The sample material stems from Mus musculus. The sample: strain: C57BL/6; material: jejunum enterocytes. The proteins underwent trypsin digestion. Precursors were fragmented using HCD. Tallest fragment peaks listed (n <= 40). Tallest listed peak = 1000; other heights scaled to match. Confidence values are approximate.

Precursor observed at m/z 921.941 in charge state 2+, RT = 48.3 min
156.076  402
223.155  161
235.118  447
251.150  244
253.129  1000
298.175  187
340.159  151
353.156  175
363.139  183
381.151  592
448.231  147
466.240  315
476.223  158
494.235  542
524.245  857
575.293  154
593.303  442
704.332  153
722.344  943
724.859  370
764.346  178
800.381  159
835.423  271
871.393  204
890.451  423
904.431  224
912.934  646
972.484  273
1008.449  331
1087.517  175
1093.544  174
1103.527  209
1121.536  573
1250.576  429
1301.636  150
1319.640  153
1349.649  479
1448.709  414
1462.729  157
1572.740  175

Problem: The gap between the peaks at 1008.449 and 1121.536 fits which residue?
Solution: The spacing of 113.087 matches leucine or isoleucine (L/I), whose residue mass is 113.084.

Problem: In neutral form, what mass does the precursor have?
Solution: That works out to 1841.867 Da: (m/z − 1.00728) × 2.

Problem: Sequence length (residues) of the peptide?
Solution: A total of 17 residues.

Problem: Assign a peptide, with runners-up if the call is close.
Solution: EGGHIVYDHLPTPSSPH
Conf.: secure
Alternative assignments: nothing close

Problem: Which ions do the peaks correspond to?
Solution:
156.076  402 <y1>
223.155  161 <internal-HI-CO>
235.118  447 <y2-H2O>
251.150  244 <internal-HI>
253.129  1000 <y2>
298.175  187 <?>
340.159  151 <y3>
353.156  175 <a4>
363.139  183 <b4-H2O>
381.151  592 <b4>
448.231  147 <?>
466.240  315 <a5>
476.223  158 <b5-H2O>
494.235  542 <b5>
524.245  857 <y5>
575.293  154 <b6-H2O>
593.303  442 <b6>
704.332  153 <y7-H2O>
722.344  943 <y7>
724.859  370 <?>
764.346  178 <?>
800.381  159 <?>
835.423  271 <y8>
871.393  204 <b8>
890.451  423 <?>
904.431  224 <?>
912.934  646 <prec-H2O++>
972.484  273 <y9>
1008.449  331 <b9>
1087.517  175 <y10>
1093.544  174 <a10>
1103.527  209 <b10-H2O>
1121.536  573 <b10>
1250.576  429 <y11>
1301.636  150 <?>
1319.640  153 <b12>
1349.649  479 <y12>
1448.709  414 <?>
1462.729  157 <y13>
1572.740  175 <b15-H2O>